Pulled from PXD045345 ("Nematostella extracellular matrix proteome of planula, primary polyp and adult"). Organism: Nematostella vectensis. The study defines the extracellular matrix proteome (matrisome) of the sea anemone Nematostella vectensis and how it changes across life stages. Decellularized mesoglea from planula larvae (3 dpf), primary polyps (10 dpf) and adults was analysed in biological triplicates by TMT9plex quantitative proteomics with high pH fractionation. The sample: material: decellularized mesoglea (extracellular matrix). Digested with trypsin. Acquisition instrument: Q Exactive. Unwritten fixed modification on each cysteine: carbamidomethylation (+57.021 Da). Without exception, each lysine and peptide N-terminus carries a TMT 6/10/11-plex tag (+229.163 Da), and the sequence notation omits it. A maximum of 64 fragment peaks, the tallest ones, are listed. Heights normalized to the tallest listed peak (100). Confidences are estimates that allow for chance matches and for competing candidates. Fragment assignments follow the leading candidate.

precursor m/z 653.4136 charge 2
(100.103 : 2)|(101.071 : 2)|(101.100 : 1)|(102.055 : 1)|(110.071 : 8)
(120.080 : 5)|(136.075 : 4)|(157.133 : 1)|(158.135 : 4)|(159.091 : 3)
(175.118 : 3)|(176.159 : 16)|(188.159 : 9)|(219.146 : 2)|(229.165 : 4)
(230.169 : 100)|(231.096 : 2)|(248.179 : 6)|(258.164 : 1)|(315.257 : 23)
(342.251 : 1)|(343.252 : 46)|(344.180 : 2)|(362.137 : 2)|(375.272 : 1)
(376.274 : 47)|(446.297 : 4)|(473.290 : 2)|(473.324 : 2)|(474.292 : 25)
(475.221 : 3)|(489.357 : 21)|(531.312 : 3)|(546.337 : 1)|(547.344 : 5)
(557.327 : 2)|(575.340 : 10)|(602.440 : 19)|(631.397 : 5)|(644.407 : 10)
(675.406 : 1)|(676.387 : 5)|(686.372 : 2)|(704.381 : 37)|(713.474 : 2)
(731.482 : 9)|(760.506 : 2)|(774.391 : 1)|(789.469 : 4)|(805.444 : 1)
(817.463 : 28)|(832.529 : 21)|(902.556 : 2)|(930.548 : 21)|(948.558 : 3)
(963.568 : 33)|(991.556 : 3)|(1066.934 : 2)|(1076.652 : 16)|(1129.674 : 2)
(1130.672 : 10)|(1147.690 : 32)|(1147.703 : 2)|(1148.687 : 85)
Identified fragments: 376.274: y1+ | 489.357: y2+ | 602.440: y3+ | 731.482: y4+ | 832.529: y5+ | 963.568: y6+ | 343.252: b1+ | 474.292: b2+ | 575.340: b3+ | 704.381: b4+ | 817.463: b5+ | 930.548: b6+ | 713.474: y4-H2O+ | 557.327: b3-H2O+ | 686.372: b4-H2O+ | 315.257: a1+ | 446.297: a2+ | 547.344: a3+ | 676.387: a4+ | 789.469: a5+ | 902.556: a6+ | 644.407: p-H2O++ | 231.096: int. TE | 344.180: int. TEL | 362.137: int. MTE | 475.221: int. MTEL | 102.055: E immonium | 230.169: cleaved tag
Hits: {"LMTELLK": 0.99}
Formula: C54[13C]8H110N10[15N]2O15S
Theoretical neutral mass: 1304.8143 Da
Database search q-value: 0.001
Residues whose order the peaks leave open: none